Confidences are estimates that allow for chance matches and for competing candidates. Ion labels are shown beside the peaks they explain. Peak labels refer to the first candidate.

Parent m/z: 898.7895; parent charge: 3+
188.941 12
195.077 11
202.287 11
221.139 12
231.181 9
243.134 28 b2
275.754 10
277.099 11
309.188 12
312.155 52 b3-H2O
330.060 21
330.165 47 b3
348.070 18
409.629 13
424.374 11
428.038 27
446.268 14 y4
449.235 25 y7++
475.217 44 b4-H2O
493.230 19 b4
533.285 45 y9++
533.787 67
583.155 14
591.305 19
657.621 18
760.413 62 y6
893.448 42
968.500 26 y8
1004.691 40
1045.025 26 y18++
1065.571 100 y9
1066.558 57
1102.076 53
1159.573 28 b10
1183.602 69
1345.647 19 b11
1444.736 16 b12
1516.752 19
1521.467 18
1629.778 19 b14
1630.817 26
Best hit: (fo)-TLSYIANRPDWVANPAHWQGLTR (prob. 0.85)
Mods: formylation on the N-terminus; Formula: C122H180N36O34; Precursor mass error: +0.1 ppm; Intensity explained: 48%; Protein's organism: Caulobacter vibrioides; Residues whose order the peaks leave open: T1-L2, A6-D10, A13-N14, W18-Q19, G20-R23

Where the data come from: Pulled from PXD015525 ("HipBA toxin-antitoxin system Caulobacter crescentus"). The sample originates from Caulobacter vibrioides NA1000. Experimental condition: strain: NA1000; material: cells; genotype: wild type; time: exponential phase; medium: PYE; extract: SCX fraction, IMAC phosphopeptide enrichment. Proteins were subjected to digestion with trypsin. Data were collected with HCD fragmentation on Q Exactive.